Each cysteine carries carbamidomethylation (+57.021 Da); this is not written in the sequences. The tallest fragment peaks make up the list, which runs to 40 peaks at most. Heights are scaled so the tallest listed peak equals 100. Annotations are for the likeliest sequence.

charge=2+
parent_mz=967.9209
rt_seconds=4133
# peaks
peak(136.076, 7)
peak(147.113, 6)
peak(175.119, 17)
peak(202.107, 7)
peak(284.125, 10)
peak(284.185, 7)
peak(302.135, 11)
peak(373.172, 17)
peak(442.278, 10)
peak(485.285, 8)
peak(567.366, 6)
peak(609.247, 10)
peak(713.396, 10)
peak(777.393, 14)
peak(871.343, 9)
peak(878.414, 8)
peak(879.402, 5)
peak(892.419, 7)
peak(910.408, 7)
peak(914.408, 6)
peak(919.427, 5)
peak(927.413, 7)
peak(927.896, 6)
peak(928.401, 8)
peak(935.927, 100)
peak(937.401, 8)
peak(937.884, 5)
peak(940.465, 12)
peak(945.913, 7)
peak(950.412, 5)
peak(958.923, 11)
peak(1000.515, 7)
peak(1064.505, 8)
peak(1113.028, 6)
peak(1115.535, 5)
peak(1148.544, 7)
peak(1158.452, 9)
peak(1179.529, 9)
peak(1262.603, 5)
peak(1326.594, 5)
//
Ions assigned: [(175.119, "y1"), (284.125, "b3-18"), (302.135, "b3"), (373.172, "b4"), (442.278, "y4"), (609.247, "b6"), (713.396, "y7-64"), (777.393, "y7"), (871.343, "b8"), (878.414, "y17-64(2+)"), (892.419, "y8"), (910.408, "y17(2+)"), (935.927, "precursor-64(2+)"), (958.923, "precursor-18(2+)"), (1064.505, "y10"), (1115.535, "y11-64"), (1158.452, "b11"), (1179.529, "y11"), (1262.603, "y12-64"), (1326.594, "y12")]
Best candidate: DSVAVDFDTADSTM[Oxidation]GPLR with a sodium ion in place of a proton (+21.982 Da) (unlocalised)
Match probability: 90%

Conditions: The sample material stems from Ectocarpus siliculosus. Experimental condition: strain: Ec32; material: histones from isolated nuclei; extract: acid-extracted histones, SDS-PAGE gel band, protease digest. Protease used: trypsin. MS/MS on Q Exactive HF-X, fragmentation by HCD.